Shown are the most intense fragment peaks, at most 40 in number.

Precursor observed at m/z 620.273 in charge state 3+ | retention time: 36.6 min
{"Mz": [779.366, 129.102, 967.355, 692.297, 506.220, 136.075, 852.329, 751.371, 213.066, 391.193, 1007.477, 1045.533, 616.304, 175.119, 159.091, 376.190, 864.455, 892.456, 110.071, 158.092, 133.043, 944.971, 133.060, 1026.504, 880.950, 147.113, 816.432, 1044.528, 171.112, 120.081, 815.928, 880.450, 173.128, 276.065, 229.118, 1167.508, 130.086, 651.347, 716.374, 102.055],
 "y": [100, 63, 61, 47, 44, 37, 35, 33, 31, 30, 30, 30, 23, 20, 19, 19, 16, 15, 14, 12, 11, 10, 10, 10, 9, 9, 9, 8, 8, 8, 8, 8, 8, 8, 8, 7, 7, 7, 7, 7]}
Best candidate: SIRDSGYIDC[Carbamidomethyl]WDSER (confidence 0.99)
Molecular formula: C77H115N23O29S
Calculated mass: 1857.7952 Da
Intensity explained: 68%
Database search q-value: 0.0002
From protein: LIM and calponin homology domains-containing protein 1 (LIMCH1, Q9UPQ0)
Protein positions: 173-187
Organism: Homo sapiens
Observed mass: 1857.797 Da
Stretches of unproven order: S1-G6, S13-E14
Peak annotations:
ion	m/z
y1	175.12
y3	391.19
y4	506.22
y5	692.30
y6	852.33
y7	967.36
b6	616.30
b7	779.37
b8	892.46
b9	1007.48
b10	1167.51
y1-NH3	158.09
a2	173.13
a7	751.37
a8	864.46
internal-ID	229.12
internal-DC[Carbamidomethyl]	276.07
imm. E	102.06
imm. C(cam)	133.04
imm. Y	136.08
imm. W	159.09

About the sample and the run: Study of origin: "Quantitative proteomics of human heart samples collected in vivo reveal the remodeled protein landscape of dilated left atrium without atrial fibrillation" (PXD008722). Species of origin: Homo sapiens. The digest was prepared with trypsin. Spectra were recorded on Q Exactive using HCD fragmentation.